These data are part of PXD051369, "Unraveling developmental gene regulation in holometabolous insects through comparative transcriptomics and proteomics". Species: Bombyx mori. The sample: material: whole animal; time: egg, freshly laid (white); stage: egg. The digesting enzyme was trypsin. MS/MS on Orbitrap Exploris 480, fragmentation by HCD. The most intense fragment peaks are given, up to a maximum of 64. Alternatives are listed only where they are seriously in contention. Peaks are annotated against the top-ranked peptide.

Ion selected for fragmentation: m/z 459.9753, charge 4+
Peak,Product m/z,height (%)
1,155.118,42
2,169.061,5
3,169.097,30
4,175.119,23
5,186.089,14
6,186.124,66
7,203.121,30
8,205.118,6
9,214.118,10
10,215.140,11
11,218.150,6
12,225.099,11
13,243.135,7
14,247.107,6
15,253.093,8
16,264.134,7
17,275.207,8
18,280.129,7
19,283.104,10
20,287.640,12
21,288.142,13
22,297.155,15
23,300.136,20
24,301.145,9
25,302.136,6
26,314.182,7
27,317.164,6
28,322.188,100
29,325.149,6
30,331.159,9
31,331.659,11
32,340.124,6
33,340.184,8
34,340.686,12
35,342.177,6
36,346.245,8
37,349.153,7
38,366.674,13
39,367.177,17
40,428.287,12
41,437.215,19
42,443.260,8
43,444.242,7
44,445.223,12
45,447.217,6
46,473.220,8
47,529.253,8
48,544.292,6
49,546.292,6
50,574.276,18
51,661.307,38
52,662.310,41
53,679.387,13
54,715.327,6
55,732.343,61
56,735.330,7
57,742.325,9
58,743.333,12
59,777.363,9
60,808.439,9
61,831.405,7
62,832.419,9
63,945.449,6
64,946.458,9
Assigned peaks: y1 (175.119); y2 (322.188); y3 (437.215); y4 (574.276); y4 2+ (287.640); y5 (661.307); y5 2+ (331.159); y6 (732.343); y6 2+ (366.674); y7 (831.405); y8 (945.449); b2 (288.142); b4 (544.292); y6-NH3 (715.327); b4-NH3 2+ (264.134); int(SHD) (340.124); int(QNV) (342.177); int(QYG) (349.153)
Leading candidate: [+57.0215]-VMKQYGQNVASHDFR
ID confidence: weak
Could also be: VMK[+57.0215]QYGQNVASHDFR - very weak; VM[+57.0215]KQYGQNVASHDFR - very weak
Observed mass: 1835.872 Da